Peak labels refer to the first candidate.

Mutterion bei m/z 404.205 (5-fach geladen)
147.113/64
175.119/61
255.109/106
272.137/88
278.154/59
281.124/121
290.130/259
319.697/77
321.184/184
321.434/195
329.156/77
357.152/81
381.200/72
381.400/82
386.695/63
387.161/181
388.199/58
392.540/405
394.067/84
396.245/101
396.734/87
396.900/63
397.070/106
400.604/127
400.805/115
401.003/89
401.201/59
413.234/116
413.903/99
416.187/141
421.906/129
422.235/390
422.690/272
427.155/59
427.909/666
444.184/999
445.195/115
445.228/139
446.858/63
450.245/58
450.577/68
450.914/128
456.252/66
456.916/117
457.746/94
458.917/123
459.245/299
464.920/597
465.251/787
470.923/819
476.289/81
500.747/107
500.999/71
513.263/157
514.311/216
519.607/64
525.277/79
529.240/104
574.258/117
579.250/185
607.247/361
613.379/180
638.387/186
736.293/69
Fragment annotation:
175.119,y1 +R
427.909,y10³⁺
470.923,y11³⁺ +E
525.277,y12³⁺ +Y
381.200,y15⁵⁺ +RDG
272.137,b2 +DR
387.161,b3 +D
444.184,b4 +G
607.247,b5 +Y
736.293,b6 +E
255.109,b2-NH3
427.155,b4-NH3
416.187,a4
579.250,a5
400.604,p-H2O⁵⁺
329.156,internal RDG
381.400,y15⁵⁺ isotope
400.805,p-H2O⁵⁺ isotope
401.003,p-H2O⁵⁺ 2nd isotope
401.201,p-H2O⁵⁺ 3rd isotope
Leading candidate: DRDGYESSYRRRTLSR
Match probability: 90%
Mods: none
Source protein: E3 ubiquitin-protein ligase Topors (TOPORS, Q9NS56)
Location: 712-727
Protein's organism: Homo sapiens
Order taken from the database: S7-S15

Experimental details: Species: Homo sapiens. enzyme=trypsin. Fragmentation type: HCD.